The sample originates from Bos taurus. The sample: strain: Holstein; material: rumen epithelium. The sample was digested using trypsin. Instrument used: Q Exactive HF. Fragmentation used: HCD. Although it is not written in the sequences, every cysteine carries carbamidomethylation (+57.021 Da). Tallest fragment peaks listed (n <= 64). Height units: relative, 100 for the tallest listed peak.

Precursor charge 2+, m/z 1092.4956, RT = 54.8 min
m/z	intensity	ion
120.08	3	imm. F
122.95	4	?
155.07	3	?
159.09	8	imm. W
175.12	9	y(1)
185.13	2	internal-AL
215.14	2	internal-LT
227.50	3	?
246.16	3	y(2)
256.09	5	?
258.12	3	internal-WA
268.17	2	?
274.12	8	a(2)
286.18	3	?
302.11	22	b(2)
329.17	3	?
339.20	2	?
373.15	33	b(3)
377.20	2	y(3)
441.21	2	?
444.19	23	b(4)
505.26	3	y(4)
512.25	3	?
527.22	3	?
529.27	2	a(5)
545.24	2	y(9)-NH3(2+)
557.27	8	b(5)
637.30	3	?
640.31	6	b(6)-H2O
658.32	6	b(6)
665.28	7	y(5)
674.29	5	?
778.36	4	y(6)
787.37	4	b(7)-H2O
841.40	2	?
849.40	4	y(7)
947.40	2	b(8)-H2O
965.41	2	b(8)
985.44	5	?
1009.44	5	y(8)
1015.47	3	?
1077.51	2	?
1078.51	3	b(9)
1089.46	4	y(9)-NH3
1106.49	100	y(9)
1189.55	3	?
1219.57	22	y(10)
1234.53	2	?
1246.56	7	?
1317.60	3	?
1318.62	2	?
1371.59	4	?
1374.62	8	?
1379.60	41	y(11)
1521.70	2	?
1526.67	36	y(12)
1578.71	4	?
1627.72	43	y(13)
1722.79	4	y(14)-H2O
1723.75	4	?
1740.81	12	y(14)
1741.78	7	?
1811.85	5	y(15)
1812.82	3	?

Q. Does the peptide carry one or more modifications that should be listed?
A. No, there is none to report.

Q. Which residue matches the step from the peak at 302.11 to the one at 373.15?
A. Spacing 71.04 -> alanine (A), residue mass 71.04.

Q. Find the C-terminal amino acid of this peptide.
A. Arginine [R].

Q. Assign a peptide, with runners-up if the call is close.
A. DWAALTFCLPCALCQMAR [99%]

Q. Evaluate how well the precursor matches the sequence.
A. The error is -0.8 ppm relative to the theoretical m/z of 1092.4965.

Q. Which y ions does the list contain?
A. y1, y2, y3, y4, y5, y6, y7, y8, y9, y10, y11, y12, y13, y14 and y15.

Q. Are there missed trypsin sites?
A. Zero.